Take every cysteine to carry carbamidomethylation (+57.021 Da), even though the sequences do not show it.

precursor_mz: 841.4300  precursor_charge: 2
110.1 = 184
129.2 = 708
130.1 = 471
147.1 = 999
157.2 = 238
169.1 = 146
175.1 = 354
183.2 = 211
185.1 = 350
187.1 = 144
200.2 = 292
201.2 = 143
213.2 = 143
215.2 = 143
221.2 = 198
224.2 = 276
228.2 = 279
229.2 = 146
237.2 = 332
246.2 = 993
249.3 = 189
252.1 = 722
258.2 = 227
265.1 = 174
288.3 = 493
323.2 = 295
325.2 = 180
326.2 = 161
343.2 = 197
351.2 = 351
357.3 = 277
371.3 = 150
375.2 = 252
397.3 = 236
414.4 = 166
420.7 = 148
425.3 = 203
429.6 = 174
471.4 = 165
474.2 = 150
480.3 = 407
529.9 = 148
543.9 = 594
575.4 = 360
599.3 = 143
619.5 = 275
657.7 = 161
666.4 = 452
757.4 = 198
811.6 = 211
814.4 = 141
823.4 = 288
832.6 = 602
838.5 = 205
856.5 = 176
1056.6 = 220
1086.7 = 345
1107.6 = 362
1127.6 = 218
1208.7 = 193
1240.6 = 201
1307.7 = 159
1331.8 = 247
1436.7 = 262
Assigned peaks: y1 (147.1), y7 (856.5), y9 (1056.6), y10 (1127.6), y11 (1240.6), b2 (228.2), b3 (343.2), y1-H2O (129.2), y13-H2O (1436.7), b3-H2O (325.2), b4-NH3 (425.3), a2 (200.2), prec-H2O++ (832.6)
First choice: QVDVIATVGETQMYK (prob. 98%)
Mods: none; Elemental formula: C73H120N18O25S; Intensity explained: 25%; Source protein: Uncharacterized protein (SPN3US_0026, G5DEB9); Position in protein: 124-138; Measured neutral mass: 1680.845 Da; Residues the ladder does not order: Q1-V2, T7-V8, G9-Y14

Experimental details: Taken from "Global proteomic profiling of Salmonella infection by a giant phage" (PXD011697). Taxon: Salmonella phage SPN3US. Conditions of this sample: material: cells; medium: M9CA medium with glucose. The digestion used trypsin. Data acquired on Orbitrap Fusion Lumos. Fragment tolerance: 0.5 m/z.